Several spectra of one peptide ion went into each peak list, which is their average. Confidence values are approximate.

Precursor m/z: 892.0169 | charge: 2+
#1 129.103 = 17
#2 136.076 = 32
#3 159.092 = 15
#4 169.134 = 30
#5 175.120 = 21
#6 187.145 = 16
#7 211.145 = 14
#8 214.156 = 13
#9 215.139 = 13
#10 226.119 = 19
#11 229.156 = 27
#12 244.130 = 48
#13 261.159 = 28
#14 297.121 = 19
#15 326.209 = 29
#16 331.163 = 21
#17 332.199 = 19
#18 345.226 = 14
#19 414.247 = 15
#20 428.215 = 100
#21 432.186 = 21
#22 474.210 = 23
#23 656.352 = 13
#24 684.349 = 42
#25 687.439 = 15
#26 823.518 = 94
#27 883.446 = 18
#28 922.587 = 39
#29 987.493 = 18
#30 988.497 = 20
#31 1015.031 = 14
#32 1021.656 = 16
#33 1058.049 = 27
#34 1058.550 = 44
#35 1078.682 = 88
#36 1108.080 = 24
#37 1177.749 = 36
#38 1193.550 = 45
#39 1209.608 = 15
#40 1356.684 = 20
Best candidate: FDFPVVGVVPAIKPAAR
Assignment confidence: 0.99
Monoisotopic mass: 1782.0192 Da | Explained intensity: 28% | Bond coverage: 8 of 16 | Source protein: Glutamate racemase (murI, P22634) | Taxon: Escherichia coli | Stretches of unproven order: F1-F3, P4-V5, P10-K13, P14-A16
What each peak is:
823.518: y8
1078.682: y11
922.587: y9
1177.749: y12
175.120: y1
1021.656: y10
687.439: y14++
414.247: y4

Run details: The sample analysed here came from Escherichia coli. These are HCD spectra.